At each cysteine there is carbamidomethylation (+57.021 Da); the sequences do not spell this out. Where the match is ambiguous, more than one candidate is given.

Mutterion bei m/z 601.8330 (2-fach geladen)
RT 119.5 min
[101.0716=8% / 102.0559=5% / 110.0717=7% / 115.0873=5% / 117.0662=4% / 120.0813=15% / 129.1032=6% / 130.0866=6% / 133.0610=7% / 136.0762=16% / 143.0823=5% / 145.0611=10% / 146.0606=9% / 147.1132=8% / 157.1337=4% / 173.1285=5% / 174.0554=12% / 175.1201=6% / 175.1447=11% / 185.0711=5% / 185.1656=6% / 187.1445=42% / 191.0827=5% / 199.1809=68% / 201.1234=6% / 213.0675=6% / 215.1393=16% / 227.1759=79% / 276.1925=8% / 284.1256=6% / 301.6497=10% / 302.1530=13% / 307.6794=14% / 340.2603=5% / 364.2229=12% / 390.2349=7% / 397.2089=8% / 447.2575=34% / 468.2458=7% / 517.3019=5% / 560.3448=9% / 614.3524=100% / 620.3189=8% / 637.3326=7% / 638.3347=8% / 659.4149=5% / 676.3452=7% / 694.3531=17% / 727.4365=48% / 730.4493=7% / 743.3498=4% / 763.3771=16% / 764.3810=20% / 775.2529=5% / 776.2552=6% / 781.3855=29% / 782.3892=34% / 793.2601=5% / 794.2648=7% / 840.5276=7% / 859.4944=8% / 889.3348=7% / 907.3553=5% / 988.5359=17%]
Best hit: TLEEAVSNIVK (confidence 90%)
Molecular formula: C52H91N13O19
Theoretical neutral mass: 1201.6554 Da
Matched intensity: 14%
Explained peaks: 147.1132 = y1 +K | 560.3448 = y5 | 659.4149 = y6 +V | 730.4493 = y7 +A | 859.4944 = y8 +E | 988.5359 = y9 +E | 215.1393 = b2 +TL | 129.1032 = y1-H2O | 130.0866 = y1-NH3 | 187.1445 = a2 | 102.0559 = E immonium

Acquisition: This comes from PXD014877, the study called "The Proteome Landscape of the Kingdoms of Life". Sample details: organism: Gallus gallus; fraction: high-pH fraction 7. The proteins were cleaved with trypsin. Fragmentation by HCD; spectra measured on Q Exactive.